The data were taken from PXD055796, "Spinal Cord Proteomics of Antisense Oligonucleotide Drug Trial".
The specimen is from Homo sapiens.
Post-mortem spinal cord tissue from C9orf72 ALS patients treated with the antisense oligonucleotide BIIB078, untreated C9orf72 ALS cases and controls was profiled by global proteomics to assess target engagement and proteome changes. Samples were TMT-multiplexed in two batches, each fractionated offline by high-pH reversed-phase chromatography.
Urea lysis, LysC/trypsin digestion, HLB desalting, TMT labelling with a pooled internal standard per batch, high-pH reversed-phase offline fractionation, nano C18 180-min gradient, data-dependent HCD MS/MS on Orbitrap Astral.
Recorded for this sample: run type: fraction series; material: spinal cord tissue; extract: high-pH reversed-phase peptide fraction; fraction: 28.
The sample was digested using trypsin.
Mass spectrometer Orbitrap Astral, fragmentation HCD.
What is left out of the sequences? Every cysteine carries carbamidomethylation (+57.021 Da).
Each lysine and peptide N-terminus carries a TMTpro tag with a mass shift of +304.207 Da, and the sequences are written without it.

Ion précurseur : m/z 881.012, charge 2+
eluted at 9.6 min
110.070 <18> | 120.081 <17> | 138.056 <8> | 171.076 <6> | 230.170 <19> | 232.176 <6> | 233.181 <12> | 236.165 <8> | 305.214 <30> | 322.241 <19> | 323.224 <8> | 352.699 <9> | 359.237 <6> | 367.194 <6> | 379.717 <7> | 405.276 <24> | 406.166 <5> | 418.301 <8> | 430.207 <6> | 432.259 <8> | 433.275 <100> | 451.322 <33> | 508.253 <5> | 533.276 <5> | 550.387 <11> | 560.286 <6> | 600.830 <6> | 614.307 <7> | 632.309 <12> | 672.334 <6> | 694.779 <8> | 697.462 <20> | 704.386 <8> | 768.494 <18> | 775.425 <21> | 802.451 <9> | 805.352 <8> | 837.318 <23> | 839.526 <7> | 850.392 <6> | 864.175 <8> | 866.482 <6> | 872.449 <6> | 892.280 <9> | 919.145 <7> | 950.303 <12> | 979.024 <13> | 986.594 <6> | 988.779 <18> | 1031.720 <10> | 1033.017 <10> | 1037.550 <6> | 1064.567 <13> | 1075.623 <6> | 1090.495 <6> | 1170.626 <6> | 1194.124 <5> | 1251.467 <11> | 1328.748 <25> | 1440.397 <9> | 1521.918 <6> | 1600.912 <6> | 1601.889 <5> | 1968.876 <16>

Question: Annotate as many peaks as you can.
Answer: 451.32 is y1 +K, 550.39 is y2 +V, 697.46 is y3 +F, 768.49 is y4 +A, 839.53 is y5 +A, 986.59 is y6 +F, 1328.75 is y10, 433.28 is b1 +Q, 704.39 is b4 +PSS, 775.43 is b5 +A, 1064.57 is b8 +FAA, 405.28 is a1, 120.08 is F immonium, 305.21 is cleaved tag

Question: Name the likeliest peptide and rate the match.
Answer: QPSSAFAAFVK (0.99)

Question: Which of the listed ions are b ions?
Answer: b1, b4, b5 and b8.